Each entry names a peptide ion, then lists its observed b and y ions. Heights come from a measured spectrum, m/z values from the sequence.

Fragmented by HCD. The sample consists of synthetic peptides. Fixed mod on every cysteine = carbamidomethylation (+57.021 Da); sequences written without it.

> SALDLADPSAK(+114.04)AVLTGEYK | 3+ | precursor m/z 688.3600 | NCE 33
147.113 11 y1
159.076 35 b2
310.176 23 y2
387.187 23 b4
439.219 2 y3
496.240 17 y4
500.271 7 b5
561.811 5 y9++
571.309 6 b6
597.288 27 y5
640.846 3 y11++
686.336 3 b7
689.372 100 y12++
710.372 36 y6
746.886 9 y13++
782.404 6 y14++
783.388 5 b8
809.440 25 y7
838.946 5 y15++
880.477 44 y8
896.460 8 y16++
1122.615 13 y9
1193.652 11 y10
1280.684 10 y11
1377.737 18 y12
1492.764 5 y13
1563.801 2 y14

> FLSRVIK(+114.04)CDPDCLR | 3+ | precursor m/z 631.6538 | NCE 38
175.119 13 y1
261.160 4 b2
288.203 2 y2
330.660 7 y5++
348.192 7 b3
448.234 27 y3
504.293 12 b4
563.261 10 y4
603.361 11 b5
660.313 100 y5
716.445 20 b6
775.340 7 y6
816.901 17 y12++
873.443 6 y13++
935.371 11 y7
958.583 3 b7
1177.509 3 y8
1233.641 3 b9

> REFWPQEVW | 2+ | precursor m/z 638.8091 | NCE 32
205.097 46 y1
286.151 3 b2
304.166 14 y2
310.153 3 b4++
358.679 6 b5++
422.709 6 b6++
433.219 10 b3
487.230 10 b7++
619.299 86 b4
658.320 7 y5
716.352 3 b5
844.399 32 y6
973.453 100 b7
1072.521 31 b8

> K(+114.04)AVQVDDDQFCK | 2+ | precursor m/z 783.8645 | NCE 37
147.113 30 y1
307.143 100 y2
314.182 50 b2
413.251 69 b3
454.212 56 y3
541.309 13 b4
582.270 36 y4
697.297 42 y5
812.324 39 y6
927.351 57 y7
1026.420 45 y8
1154.478 14 y9
1253.547 32 y10
1324.584 20 y11

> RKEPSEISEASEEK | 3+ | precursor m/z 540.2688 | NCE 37
147.113 16 y1
207.627 3 b3++
256.153 8 b4++
276.155 30 y2
285.203 8 b2
299.669 12 b5++
364.190 35 b6++
405.198 10 y3
414.246 24 b3
420.732 12 b7++
464.248 3 b8++
492.230 31 y4
511.299 4 b4
528.770 3 b9++
563.267 53 y5
598.331 11 b5
692.310 27 y6
727.373 89 b6
779.342 100 y7
840.457 7 b7
892.426 16 y8
927.489 3 b8
1021.468 4 y9
1056.532 2 b9
1108.500 3 y10

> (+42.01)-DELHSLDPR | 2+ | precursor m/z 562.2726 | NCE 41
175.119 31 y1
272.172 100 y2
287.087 6 b2
400.171 1 b3
537.230 6 b4
587.315 1 y5
624.262 3 b5
724.374 2 y6
852.373 2 b7

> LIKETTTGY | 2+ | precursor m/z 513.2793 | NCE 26
182.081 40 y1
227.175 21 b2
239.103 49 y2
340.150 12 y3
355.270 1 b3
422.742 1 b8++
441.198 4 y4
484.313 3 b4
542.246 2 y5
585.361 6 b5
671.288 3 y6
686.408 8 b6
787.456 18 b7
799.383 100 y7
844.477 18 b8
912.467 17 y8

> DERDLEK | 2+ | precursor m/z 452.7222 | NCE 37
147.113 95 y1
245.077 16 b2
252.637 2 y4++
258.606 8 b4++
276.155 18 y2
330.687 3 y5++
389.239 87 y3
395.209 13 y6++
401.178 36 b3
504.266 8 y4
516.205 100 b4
629.289 36 b5
660.367 100 y5
758.332 32 b6
789.410 77 y6

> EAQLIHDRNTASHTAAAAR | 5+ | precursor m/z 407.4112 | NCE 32
175.119 29 y1
230.137 1 y5++
246.156 10 y2
280.661 1 y6++
317.193 27 y3
349.191 6 y7++
388.230 100 y4
392.707 3 y8++
404.203 5 b7++
409.550 3 y12+++
428.225 5 y9++
442.230 22 b4
447.892 11 y13+++
459.267 94 y5
493.578 27 y14+++
525.594 13 b14+++
531.273 9 y15+++
560.315 52 y6
568.968 1 y16+++
613.821 3 y12++
620.310 3 b18+++
671.335 5 y13++
697.374 4 y7
739.864 4 y14++
784.406 5 y8

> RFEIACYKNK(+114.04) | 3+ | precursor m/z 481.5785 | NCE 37
261.156 38 y1
304.177 12 b2
433.219 100 b3
503.294 30 y3
546.303 60 b4
617.341 40 b5
666.357 17 y4
777.371 11 b6
826.388 7 y5
897.425 3 y6
940.435 4 b7

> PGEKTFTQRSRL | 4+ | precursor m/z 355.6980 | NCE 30
132.102 3 y1
155.081 15 b2
257.137 5 b5++
284.124 20 b3
330.201 8 y5++
375.235 8 y3
379.556 6 y9+++
380.725 66 y6++
412.219 9 b4
430.230 7 b11+++
441.577 23 y11+++
454.259 100 y7++
504.783 100 y8++
568.830 41 y9++

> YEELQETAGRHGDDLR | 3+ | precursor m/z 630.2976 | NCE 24
288.203 45 y2
293.113 41 b2
403.230 2 y3
422.156 18 b3
463.234 4 y8++
498.752 4 y9++
535.240 6 b4
549.276 12 y10++
575.278 1 y5
589.278 3 b10++
613.797 23 y11++
657.807 3 b11++
663.298 3 b5
677.827 45 y12++
712.337 1 y6
734.369 41 y13++
743.831 1 b13++
792.341 5 b6
798.890 100 y14++
801.345 60 b14++
863.411 21 y15++